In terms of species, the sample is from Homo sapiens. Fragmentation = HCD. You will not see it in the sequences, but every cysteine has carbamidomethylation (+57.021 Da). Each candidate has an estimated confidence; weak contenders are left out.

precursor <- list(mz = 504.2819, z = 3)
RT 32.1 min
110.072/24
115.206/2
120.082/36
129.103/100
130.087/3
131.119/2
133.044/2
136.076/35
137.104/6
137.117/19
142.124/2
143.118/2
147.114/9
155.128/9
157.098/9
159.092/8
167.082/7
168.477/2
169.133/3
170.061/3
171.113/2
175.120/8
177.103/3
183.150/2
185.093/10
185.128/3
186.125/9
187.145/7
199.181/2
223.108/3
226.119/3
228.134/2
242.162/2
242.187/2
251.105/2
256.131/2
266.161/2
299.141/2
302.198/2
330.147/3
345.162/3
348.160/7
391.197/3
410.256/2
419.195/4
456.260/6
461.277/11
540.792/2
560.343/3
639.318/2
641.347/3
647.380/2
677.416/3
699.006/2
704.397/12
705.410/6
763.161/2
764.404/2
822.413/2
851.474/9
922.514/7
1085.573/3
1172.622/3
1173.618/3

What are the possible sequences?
{"LKPSYAFGSVGKEK": "99%"}

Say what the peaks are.
120.082 (immonium F); 129.103 (y1-H2O); 130.087 (y1-NH3); 136.076 (immonium Y); 147.114 (y1); 242.187 (b2); 330.147 (int PSY-H2O); 348.160 (int PSY); 419.195 (int PSYA); 461.277 (y4); 560.343 (y5); 647.380 (y6); 704.397 (y7); 851.474 (y8); 922.514 (y9); 1085.573 (y10); 1172.622 (y11); 1173.618 (y11 isotope)